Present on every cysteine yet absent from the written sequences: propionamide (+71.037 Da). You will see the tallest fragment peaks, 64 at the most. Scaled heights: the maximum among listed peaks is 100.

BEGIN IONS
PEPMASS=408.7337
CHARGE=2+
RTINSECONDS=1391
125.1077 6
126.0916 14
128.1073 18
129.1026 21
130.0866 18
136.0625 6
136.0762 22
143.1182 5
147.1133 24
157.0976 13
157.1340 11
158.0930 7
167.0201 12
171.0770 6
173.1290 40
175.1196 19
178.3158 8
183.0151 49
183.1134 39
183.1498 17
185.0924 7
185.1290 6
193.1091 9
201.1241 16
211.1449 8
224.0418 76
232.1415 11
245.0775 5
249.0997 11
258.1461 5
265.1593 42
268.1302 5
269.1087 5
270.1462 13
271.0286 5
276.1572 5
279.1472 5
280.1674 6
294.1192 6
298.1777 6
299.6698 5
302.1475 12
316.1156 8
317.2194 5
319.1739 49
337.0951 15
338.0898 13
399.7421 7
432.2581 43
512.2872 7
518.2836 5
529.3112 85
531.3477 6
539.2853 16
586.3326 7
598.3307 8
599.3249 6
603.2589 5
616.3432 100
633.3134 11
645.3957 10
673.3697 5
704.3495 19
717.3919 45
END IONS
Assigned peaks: y1 = 175.1196, y2 = 232.1415, y3 = 319.1739, y4 = 432.2581, y5 = 529.3112, y5^2 = 265.1593, y6 = 616.3432, y7 = 717.3919, b2 = 201.1241, y1-17 = 158.0930, y3-17 = 302.1475, y5-17 = 512.2872, y6-18 = 598.3307, y6-18^2 = 299.6698, b2-18 = 183.1134, b3-18 = 270.1462, a2 = 173.1290, internal SP-28 = 157.0976, internal PI-28 = 183.1498, internal SP = 185.0924, internal PI = 211.1449, internal ISG = 258.1461, internal SPI-18 = 280.1674, internal SPI = 298.1777
Sequences that fit: {"VTSPISGR": 0.99}
Theoretical neutral mass: 815.4501 Da
Precursor mass error: +3.3 ppm
Order taken from the database: none

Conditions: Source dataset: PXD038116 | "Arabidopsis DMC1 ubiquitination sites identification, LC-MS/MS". In vitro ubiquitinated recombinant DMC1 reduced with DTT, alkylated with acrylamide, FASP trypsin digestion; nanoLC (EASY-nLC 1200, C18) on Orbitrap Fusion Lumos, data-dependent HCD MS/MS. Protein cleavage by trypsin. Instrument: Orbitrap Fusion Lumos.